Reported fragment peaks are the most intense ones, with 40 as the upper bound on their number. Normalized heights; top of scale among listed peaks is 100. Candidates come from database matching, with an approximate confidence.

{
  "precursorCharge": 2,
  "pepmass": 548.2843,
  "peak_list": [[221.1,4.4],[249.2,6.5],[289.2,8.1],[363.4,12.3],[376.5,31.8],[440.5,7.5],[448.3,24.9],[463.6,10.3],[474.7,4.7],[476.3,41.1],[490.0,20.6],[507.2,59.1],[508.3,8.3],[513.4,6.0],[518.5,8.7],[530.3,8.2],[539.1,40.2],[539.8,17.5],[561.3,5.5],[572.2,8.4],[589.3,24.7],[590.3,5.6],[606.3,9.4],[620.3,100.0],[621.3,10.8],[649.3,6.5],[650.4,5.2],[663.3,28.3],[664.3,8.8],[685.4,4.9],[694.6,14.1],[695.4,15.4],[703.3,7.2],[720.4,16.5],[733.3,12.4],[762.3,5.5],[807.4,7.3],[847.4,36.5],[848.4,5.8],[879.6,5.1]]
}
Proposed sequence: FTNILMSGGR - 0.99
Elemental formula: C47H78N14O14S
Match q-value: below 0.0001
From protein: Small ribosomal subunit protein uS7 domain-containing protein (BEMITA_LOCUS6868, A0A9P0AB08)
Protein positions: 82-91
Interpreted peaks: 289.2 is y(3); 507.2 is y(5); 620.3 is y(6); 733.3 is y(7); 847.4 is y(8); 474.7 is y(9)^2+; 249.2 is b(2); 476.3 is b(4); 589.3 is b(5); 720.4 is b(6); 807.4 is b(7); 572.2 is b(5)-NH3; 703.3 is b(6)-NH3; 221.1 is a(2); 448.3 is a(4); 561.3 is a(5); 539.1 is prec-H2O^2+; 508.3 is y(5) iso1; 590.3 is b(5) iso1; 621.3 is y(6) iso1; 848.4 is y(8) iso1

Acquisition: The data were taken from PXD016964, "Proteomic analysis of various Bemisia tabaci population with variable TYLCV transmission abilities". The origin of the sample is Bemisia tabaci. Conditions of this sample: material: whole adult insects; medium: cotton seedlings. The protease used was trypsin. Spectra were acquired on LTQ Orbitrap Velos. Fragment m/z values are accurate only to about 0.5.